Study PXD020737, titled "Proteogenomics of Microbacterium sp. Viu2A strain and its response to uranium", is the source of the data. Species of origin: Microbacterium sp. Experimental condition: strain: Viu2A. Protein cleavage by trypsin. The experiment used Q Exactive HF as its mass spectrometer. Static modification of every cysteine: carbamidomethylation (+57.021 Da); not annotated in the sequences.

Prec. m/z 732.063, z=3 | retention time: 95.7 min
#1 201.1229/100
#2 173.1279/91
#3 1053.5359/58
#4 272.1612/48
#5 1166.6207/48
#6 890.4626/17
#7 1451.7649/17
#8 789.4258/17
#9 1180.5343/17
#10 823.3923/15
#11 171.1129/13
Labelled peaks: {"y8+": 789.4258, "y9+ +T": 890.4626, "y10+ +Y": 1053.5359, "y11+ +I": 1166.6207, "y14+ +ATL": 1451.7649, "b2+ +SL": 201.1229, "b3+ +A": 272.1612, "a2+": 173.1279, "internal-AV": 171.1129}
Best hit: SLAVGSDIATLIYTSGSTGRPK 90%
Modified residues: none
Molecular formula: C95H160N26O33
Cleavages seen: 7 of 21
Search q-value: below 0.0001
Order not fixed by the main ion series: S1-L2, V4-I8, A9-L11, S15-K22